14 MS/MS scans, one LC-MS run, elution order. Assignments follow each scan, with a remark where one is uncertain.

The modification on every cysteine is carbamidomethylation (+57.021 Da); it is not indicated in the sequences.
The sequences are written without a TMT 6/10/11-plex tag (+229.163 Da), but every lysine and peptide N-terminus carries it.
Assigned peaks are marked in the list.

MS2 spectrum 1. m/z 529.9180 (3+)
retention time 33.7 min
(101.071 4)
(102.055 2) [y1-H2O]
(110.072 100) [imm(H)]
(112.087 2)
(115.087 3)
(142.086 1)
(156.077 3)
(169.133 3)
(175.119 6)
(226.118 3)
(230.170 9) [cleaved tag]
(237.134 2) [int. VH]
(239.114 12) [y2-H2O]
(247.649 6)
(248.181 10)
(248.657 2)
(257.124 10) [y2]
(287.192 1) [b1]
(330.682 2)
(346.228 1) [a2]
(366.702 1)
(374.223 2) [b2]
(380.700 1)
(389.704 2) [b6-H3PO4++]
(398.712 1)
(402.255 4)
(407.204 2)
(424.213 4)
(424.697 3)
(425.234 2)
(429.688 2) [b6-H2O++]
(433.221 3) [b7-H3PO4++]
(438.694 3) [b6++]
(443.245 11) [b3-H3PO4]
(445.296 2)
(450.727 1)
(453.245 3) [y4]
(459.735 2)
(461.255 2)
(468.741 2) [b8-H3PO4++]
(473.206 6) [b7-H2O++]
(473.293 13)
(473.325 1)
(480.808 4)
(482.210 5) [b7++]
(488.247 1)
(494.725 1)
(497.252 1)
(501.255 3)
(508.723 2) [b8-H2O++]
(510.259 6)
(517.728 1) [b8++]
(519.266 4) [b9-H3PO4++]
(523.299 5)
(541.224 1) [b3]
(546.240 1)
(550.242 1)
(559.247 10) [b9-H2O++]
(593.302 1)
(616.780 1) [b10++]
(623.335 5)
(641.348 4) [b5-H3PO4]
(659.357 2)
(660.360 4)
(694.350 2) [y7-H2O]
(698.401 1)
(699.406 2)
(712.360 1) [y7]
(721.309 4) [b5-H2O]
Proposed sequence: GSS(ph)PTHSATPVHT
Match probability: 75%
Competing matches: GSSPT(ph)HSATPVHT, 15%
Localization is not certain.

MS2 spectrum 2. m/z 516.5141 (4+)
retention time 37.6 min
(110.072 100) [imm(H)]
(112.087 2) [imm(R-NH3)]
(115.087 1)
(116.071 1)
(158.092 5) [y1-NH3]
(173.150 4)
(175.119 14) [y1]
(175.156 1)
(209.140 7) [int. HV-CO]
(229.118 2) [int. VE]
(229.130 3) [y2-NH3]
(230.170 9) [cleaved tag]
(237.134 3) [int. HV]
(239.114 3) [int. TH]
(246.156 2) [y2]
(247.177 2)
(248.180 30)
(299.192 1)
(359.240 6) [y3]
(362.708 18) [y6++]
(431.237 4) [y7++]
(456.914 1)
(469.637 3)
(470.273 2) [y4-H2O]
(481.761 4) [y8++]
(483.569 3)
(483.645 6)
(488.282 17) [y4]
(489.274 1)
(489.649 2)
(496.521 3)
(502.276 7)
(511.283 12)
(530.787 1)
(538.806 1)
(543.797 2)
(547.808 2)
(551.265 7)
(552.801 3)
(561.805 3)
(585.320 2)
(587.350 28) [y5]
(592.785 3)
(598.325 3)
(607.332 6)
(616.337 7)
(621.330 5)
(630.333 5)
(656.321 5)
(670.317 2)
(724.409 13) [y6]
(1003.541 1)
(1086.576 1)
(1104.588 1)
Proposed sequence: ARSTS(ph)ATDTHHVELAR isolated at M+2
Match probability: 30%
Competing matches: ARS(ph)TSATDTHHVELAR isolated at M+2, 25%; ARSTSAT(ph)DTHHVELAR isolated at M+2, 20%; ARST(ph)SATDTHHVELAR isolated at M+2, 15%
Localization is not certain.

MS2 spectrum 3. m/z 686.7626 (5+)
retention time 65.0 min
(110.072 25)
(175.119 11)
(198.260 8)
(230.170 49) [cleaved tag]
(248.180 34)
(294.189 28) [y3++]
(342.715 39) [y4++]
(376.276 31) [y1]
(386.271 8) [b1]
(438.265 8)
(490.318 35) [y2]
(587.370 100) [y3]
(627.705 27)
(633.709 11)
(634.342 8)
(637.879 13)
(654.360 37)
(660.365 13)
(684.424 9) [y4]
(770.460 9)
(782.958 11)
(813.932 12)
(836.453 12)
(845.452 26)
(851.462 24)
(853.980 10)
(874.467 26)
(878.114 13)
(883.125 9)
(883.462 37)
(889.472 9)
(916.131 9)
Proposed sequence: RPNKQEESES(ph)PVDRPLTENPPNK isolated at M+1
Match probability: 30%
Competing matches: RPNKQEES(ph)ESPVDRPLTENPPNK isolated at M+1, 10%; RPN(deam)KQEES(ph)ESPVDRPLTENPPNK, 10%

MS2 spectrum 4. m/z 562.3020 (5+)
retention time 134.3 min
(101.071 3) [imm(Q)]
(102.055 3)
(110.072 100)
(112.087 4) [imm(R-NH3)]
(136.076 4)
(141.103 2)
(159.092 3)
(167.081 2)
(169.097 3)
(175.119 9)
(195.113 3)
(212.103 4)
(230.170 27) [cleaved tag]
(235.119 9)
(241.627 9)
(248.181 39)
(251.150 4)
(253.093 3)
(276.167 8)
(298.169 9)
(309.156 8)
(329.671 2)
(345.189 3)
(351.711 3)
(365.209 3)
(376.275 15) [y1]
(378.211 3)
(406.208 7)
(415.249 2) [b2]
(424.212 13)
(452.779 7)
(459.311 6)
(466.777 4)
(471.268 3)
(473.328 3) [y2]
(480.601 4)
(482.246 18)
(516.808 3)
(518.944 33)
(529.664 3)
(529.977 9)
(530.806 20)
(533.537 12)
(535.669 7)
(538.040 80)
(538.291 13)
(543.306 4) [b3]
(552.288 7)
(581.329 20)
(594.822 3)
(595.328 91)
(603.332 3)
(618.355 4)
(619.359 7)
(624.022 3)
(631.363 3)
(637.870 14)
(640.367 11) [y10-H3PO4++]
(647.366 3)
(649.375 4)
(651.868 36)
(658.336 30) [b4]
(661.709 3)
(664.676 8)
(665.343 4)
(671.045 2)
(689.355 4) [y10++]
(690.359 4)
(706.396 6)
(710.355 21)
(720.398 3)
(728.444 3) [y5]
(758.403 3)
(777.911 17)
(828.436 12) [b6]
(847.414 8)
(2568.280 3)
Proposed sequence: QGQDVAPPPNPVPQRTS(ph)PTGPK isolated at M+1
Match probability: 75%
Competing matches: QGQDVAPPPNPVPQRT(ph)SPTGPK isolated at M+1, 15%
Localization is not certain.

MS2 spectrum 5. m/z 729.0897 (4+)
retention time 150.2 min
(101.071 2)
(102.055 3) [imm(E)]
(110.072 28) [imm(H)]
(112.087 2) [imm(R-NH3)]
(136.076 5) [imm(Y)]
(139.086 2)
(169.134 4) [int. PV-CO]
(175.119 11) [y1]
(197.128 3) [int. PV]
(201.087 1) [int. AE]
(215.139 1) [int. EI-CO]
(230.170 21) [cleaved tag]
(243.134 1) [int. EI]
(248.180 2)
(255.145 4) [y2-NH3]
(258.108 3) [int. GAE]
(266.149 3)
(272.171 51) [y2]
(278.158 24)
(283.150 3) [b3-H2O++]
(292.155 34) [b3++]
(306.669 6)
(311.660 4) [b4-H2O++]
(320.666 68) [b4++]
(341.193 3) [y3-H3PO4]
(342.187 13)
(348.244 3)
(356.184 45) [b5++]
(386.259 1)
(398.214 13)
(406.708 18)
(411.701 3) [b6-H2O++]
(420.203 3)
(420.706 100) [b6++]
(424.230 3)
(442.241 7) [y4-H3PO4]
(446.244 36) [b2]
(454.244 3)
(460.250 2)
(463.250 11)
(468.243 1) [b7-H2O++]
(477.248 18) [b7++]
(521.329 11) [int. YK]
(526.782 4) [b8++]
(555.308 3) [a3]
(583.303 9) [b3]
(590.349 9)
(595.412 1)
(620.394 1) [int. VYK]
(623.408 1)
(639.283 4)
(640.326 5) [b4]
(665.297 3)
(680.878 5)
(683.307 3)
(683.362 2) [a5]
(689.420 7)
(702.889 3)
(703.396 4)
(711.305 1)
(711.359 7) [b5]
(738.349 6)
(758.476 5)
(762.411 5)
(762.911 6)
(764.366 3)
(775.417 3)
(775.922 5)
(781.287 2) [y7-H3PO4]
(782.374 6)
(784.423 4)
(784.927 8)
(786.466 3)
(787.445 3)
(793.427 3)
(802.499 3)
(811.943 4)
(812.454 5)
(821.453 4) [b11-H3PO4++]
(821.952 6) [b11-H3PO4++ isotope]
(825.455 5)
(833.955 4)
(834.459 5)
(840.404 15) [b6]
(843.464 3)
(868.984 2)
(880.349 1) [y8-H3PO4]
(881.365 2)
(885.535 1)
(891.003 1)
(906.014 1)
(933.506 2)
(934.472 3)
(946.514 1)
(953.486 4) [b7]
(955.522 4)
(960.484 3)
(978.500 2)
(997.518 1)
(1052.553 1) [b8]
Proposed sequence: TDHGAEIVYKS(ph)PVVS(ph)GDTS(ph)PR
Match probability: 95%
Competing matches: none in contention
Backbone bonds with an ion: 9 of 20
Stretches of unproven order: T1-D2, Y9-S19

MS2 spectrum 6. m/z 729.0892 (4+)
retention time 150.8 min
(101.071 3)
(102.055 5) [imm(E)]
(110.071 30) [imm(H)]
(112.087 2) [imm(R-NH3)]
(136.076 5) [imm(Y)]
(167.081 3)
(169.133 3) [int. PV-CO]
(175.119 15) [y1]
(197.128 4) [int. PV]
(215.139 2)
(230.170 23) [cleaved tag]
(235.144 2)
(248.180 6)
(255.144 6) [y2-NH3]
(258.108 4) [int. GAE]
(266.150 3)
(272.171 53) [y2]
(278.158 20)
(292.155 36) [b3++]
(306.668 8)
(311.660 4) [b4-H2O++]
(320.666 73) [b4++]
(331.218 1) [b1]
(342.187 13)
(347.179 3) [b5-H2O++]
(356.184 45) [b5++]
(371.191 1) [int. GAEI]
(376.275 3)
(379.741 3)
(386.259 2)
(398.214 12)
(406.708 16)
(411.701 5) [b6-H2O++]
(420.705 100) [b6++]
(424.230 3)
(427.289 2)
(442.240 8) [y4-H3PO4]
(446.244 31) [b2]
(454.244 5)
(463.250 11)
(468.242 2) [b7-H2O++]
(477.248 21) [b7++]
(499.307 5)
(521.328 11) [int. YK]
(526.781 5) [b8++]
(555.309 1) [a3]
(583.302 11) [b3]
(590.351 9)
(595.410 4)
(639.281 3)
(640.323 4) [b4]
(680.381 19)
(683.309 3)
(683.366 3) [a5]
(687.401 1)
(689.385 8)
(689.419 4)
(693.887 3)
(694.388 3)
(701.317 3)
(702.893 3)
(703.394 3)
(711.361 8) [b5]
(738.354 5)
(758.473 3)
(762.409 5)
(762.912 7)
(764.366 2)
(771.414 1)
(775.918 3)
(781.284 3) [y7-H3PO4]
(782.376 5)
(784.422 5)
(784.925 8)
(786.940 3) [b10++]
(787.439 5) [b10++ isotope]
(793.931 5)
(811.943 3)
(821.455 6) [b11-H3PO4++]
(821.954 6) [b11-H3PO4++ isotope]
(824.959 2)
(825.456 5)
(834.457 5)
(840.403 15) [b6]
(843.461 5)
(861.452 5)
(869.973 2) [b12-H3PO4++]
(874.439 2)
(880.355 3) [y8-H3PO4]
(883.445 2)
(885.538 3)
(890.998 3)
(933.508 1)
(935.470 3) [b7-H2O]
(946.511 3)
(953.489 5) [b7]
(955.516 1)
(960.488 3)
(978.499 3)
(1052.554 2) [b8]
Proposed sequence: TDHGAEIVYKS(ph)PVVS(ph)GDTS(ph)PR
Match probability: 90%
Competing matches: TDHGAEIVYKS(ph)PVVS(ph)GDT(ph)SPR, 5%
Localization is not certain.
Backbone bonds with an ion: 11 of 20
Stretches of unproven order: Y9-K10, S11-S19

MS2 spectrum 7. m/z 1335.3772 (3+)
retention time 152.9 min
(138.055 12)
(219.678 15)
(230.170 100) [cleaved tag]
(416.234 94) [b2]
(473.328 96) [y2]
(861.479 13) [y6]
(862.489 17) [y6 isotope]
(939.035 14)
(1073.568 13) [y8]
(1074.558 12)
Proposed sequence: ADPVLLNNHSNLKPAPTVPAAPSS(ph)PDATSEPK isolated at M+1
Match probability: 35%
Competing matches: ADPVLLNNHSNLKPAPTVPAAPS(ph)SPDATSEPK isolated at M+1, 5%; ADPVLLNNHS(ph)NLKPAPTVPAAPSSPDATSEPK isolated at M+1, 5%
Localization is not certain.

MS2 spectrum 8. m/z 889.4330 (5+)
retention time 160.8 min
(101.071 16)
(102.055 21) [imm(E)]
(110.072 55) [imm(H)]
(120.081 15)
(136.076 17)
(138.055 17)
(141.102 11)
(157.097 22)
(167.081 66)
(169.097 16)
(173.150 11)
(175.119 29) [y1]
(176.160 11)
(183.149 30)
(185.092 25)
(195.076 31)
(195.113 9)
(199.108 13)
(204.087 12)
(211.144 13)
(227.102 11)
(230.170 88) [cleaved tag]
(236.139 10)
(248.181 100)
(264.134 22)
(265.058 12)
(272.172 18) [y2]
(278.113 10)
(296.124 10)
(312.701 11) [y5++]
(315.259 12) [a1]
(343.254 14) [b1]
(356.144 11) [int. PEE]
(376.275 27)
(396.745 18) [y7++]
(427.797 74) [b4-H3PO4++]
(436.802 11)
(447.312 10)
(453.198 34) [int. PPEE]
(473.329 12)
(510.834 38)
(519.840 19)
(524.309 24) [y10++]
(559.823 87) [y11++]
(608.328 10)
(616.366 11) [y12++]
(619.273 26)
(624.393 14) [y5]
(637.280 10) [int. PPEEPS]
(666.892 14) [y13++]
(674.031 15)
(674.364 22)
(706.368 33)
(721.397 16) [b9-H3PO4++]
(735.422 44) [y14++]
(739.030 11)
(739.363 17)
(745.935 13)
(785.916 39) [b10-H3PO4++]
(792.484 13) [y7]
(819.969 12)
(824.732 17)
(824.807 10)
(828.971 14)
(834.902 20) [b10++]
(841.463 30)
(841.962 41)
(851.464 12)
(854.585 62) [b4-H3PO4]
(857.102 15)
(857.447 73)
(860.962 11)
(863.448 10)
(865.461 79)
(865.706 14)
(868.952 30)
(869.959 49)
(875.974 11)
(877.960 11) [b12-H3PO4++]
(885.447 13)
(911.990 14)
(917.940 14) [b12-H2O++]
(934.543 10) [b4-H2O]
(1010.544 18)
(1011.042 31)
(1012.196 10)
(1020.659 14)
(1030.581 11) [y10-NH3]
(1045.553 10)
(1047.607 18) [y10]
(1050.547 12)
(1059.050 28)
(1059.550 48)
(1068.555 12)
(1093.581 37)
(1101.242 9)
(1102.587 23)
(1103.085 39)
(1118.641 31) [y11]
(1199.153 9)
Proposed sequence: IAKT(ph)PS(ph)PPEEPSPLPS(ph)PTAS(ph)PNHTLAPASPAPVRPR
Match probability: 30%
Competing matches: IAKT(ph)PS(ph)PPEEPS(ph)PLPSPTAS(ph)PNHTLAPASPAPVRPR, 15%; IAKT(ph)PS(ph)PPEEPS(ph)PLPS(ph)PTASPNHTLAPASPAPVRPR, 15%; IAKT(ph)PSPPEEPS(ph)PLPS(ph)PTAS(ph)PNHTLAPASPAPVRPR, 10%
Localization is not certain.

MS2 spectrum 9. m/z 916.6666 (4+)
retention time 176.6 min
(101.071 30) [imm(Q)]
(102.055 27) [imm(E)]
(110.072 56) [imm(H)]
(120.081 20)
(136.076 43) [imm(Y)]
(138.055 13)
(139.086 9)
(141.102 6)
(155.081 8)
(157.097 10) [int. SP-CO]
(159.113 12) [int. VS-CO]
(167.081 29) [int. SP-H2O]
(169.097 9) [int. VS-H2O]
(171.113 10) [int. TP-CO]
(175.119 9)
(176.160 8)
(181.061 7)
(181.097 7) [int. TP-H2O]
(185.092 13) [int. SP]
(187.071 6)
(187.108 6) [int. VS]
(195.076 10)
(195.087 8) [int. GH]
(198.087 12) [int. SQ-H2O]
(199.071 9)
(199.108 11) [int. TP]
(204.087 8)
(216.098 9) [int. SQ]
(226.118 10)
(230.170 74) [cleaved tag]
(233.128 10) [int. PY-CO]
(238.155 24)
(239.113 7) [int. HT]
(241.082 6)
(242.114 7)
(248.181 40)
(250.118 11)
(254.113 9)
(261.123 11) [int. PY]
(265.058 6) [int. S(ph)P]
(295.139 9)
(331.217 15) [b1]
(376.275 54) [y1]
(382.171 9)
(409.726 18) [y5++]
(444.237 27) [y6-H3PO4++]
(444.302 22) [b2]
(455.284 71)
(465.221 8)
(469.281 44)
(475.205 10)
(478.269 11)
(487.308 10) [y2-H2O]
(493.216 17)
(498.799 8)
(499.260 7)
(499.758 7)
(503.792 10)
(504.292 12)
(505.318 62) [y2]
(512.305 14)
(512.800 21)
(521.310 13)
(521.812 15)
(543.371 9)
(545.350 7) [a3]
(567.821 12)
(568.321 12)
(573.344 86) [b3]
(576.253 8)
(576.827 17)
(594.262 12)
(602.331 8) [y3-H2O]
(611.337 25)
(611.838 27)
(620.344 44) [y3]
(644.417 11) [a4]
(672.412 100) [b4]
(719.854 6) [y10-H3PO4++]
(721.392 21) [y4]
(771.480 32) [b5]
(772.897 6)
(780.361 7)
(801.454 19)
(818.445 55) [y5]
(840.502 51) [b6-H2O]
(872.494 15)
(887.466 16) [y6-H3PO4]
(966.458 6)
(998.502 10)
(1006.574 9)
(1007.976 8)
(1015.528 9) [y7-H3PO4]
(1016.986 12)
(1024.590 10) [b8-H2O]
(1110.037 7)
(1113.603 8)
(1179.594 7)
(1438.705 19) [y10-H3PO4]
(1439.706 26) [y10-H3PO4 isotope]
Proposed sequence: TLEVVSPSQS(ph)VTGS(ph)AGHTPYYQS(ph)PTDEK
Match probability: 40%
Competing matches: TLEVVSPSQS(ph)VT(ph)GSAGHTPYYQS(ph)PTDEK, 25%; TLEVVSPSQSVT(ph)GS(ph)AGHTPYYQS(ph)PTDEK, 15%
Localization is not certain.

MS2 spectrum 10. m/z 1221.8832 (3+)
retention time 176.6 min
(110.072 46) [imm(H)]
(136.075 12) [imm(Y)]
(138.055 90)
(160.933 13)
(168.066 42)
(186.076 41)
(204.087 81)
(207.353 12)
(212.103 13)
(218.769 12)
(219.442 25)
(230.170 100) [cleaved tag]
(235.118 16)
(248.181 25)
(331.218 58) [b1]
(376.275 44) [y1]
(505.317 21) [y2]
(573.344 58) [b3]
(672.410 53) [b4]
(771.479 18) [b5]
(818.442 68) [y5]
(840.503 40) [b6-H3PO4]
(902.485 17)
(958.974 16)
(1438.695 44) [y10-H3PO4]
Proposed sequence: TLEVVS(ph)PSQS(ph)VTGSAGHTPYYQS(ph)PTDEK
Match probability: 45%
Competing matches: TLEVVS(ph)PS(ph)QSVTGSAGHTPYYQS(ph)PTDEK, 40%
Localization is not certain.

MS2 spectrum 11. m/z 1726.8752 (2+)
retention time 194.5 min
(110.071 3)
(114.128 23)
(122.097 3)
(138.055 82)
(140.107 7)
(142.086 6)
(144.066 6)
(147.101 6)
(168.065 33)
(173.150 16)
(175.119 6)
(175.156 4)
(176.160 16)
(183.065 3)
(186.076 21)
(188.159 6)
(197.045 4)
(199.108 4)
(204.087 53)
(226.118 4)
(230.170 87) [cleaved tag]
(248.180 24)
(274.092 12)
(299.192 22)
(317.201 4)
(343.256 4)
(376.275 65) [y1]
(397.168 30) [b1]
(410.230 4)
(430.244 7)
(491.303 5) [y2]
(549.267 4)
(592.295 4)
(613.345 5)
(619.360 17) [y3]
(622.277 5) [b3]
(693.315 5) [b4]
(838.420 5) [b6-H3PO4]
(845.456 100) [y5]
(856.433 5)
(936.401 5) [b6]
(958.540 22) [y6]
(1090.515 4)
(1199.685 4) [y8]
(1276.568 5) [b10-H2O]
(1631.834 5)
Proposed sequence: S(ph)PQAQDTLGSLAGGQTGCTIQLLPEQDK isolated at M+1
Match probability: 85%
Competing matches: none in contention
Backbone bonds with an ion: 10 of 27
Stretches of unproven order: P2-Q3, Q5-D6, T7-I20, Q21-L22, P24-E25

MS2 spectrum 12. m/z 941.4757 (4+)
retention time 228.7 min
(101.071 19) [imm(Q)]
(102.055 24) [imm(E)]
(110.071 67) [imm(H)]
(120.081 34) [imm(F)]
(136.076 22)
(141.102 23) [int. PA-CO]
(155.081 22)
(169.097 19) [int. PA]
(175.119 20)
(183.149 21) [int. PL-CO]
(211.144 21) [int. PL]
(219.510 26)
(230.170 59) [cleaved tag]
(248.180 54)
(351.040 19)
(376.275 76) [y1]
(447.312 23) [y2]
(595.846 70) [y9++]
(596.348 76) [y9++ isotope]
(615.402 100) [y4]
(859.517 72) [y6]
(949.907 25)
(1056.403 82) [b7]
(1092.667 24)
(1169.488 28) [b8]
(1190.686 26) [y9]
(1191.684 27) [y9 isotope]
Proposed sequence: AS(ph)TDNEELLQFPLELCSDSLPPHPFPAAK isolated at M+1
Match probability: 55%
Competing matches: AST(ph)DNEELLQFPLELCSDSLPPHPFPAAK isolated at M+1, 35%
Localization is not certain.

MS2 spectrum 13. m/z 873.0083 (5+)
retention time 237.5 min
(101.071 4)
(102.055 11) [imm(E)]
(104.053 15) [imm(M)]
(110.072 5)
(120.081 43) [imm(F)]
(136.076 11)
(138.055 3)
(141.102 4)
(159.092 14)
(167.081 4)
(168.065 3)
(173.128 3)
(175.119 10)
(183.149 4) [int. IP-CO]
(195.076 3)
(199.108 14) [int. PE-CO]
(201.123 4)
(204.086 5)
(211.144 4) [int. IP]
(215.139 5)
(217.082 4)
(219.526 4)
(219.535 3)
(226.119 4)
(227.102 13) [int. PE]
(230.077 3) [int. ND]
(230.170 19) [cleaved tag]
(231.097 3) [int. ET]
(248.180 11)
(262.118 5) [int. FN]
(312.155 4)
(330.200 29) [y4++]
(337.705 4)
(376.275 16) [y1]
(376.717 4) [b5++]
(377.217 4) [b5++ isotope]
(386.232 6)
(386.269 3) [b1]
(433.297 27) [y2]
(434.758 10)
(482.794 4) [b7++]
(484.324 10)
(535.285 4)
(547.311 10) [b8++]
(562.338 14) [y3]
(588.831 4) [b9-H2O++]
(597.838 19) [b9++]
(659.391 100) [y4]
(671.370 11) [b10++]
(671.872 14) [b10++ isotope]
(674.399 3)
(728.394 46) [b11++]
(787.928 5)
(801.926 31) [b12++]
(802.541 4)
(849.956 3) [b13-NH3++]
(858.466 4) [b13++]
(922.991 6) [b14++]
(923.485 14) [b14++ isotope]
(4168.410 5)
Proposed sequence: RPPGDVLETFNFLENADDS(ph)DEEENDMIEGIPEGK isolated at M+1
Match probability: 65%
Competing matches: RPPGDVLETFNFLENADDS(ph)DEEEN(deam)DMIEGIPEGK, 15%; RPPGDVLETFNFLEN(deam)ADDS(ph)DEEENDMIEGIPEGK, 10%
The 1 Da shift has two readings: isotope or deamidation.

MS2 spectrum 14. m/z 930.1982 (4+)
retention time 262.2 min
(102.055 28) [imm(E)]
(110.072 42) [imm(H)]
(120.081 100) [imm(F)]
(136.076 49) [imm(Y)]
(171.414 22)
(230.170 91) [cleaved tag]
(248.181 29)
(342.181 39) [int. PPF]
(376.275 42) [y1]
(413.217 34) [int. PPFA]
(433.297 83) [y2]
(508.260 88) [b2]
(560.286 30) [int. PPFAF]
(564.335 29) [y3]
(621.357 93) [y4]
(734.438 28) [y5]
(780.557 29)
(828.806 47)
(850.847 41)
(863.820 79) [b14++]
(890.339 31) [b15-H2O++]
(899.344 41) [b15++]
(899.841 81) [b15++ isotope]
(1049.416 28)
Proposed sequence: YDPDS(ph)GHDSGAEDAAVEALPPFAFLTIGMGK isolated at M+1
Match probability: 65%
Competing matches: YDPDSGHDS(ph)GAEDAAVEALPPFAFLTIGMGK isolated at M+1, 20%
Localization is not certain.

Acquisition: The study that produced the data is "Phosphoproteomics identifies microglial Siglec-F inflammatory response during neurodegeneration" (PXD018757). Sample source (organism): Mus musculus. Phosphoproteomics of mouse models of neurodegeneration (CK-p25, 5XFAD, Tau P301S) in hippocampus and cortex, compared with wild-type or control mice. TMT-multiplexed peptides were enriched for phosphotyrosine, MAPK/CDK substrate motifs or global phosphopeptides. Conditions of this sample: method: TMT labelled, phosphopeptide enrichment, LC-MS/MS. The digestion used trypsin. Fragmentation by HCD.